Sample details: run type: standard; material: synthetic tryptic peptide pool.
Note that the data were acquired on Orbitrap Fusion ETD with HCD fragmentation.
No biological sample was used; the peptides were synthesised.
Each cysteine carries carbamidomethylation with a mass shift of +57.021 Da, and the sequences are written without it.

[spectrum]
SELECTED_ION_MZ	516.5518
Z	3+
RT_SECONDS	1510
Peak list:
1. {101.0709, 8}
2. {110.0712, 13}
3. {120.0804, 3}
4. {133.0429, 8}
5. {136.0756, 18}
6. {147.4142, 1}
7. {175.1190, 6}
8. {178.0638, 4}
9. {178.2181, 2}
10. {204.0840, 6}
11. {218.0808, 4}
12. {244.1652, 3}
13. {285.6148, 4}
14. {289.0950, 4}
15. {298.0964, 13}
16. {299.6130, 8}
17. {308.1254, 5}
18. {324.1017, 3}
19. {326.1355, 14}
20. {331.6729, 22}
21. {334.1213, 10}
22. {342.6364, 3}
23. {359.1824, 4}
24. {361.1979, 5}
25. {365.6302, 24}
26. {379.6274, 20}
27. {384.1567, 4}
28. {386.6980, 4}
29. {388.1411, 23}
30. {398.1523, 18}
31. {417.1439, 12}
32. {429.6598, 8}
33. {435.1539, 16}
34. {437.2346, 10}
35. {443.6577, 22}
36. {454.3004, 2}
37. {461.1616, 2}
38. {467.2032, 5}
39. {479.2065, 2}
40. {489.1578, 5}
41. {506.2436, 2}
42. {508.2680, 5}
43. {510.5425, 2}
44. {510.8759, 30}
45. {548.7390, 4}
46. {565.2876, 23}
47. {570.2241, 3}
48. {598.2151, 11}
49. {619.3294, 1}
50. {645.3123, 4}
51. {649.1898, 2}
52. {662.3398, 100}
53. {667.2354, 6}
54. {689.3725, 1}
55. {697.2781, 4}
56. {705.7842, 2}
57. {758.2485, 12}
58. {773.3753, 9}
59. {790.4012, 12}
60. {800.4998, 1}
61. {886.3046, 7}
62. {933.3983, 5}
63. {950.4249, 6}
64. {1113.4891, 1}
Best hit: HCHYCQPGFWR (0.99)
Modifications: only the fixed ones; Elemental formula: C69H90N22O16S2; Theoretical neutral mass: 1546.6347 Da; Intensity explained: 72%; Bond coverage: 9 of 10
Peaks accounted for: immonium Q at 101.0709, immonium H at 110.0712, immonium F at 120.0804, immonium C(cam) at 133.0429, immonium Y at 136.0756, y1+ at 175.1190, b3++ at 218.0808, CQ internal at 289.0950, b2+ at 298.0964, b4++ at 299.6130, YC internal at 324.1017, y5++ at 331.6729, y2+ at 361.1979, b5++ at 379.6274, b3-H2O+ at 417.1439, b3+ at 435.1539, b6++ at 443.6577, CHY internal at 461.1616, y7-NH3++ at 467.2032, y3+ at 508.2680, precursor-H2O+++ at 510.5425, precursor-NH3+++ at 510.8759, y8-NH3++ at 548.7390, y4+ at 565.2876, a4+ at 570.2241, b4+ at 598.2151, y5-NH3+ at 645.3123, y5+ at 662.3398, y10-NH3++ at 697.2781, b5+ at 758.2485, y6-NH3+ at 773.3753, y6+ at 790.4012, b6+ at 886.3046, y7-NH3+ at 933.3983, y7+ at 950.4249, y8+ at 1113.4891